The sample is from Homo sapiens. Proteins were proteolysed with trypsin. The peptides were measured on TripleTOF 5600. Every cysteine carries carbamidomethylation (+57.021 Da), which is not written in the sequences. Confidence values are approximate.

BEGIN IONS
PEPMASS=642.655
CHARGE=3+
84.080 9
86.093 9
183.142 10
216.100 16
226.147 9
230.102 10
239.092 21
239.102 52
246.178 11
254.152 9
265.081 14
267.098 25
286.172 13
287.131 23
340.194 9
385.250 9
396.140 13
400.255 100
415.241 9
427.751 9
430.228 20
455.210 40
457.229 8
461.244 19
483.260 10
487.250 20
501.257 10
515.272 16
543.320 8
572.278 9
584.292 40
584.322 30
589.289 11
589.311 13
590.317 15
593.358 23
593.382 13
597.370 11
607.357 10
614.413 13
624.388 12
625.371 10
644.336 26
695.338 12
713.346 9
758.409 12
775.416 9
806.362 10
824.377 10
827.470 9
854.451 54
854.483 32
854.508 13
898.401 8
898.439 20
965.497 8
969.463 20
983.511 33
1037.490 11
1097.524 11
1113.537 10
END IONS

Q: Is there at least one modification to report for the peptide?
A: No, none.

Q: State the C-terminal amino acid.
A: Lysine (K).

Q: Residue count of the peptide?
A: The peptide has 20 residues.

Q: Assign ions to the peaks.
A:
y4: 430.228
y5 +G: 487.250
y7 +EP: 713.346
y9 +GQ: 898.439
y10 +A: 969.463
y11 +Q: 1097.524
b2 +TN: 216.100
b3 +A: 287.131
b5 +IT: 501.257
b8 +LGS: 758.409
y7-H2O: 695.338
y8-NH3: 824.377
b5-H2O: 483.260
imm. K-NH3: 84.080

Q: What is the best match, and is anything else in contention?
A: TNAITLGSAQAGQEPGPGEK
Confidence: confident

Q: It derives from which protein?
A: Ras-related protein Rab-25 (RAB25, P57735), residues 187 to 206.

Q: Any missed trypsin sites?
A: None present.

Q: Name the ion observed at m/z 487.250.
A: The peak at m/z 487.250 is assigned to y5, which represents the last 5 residues (GPGEK), charge 1+.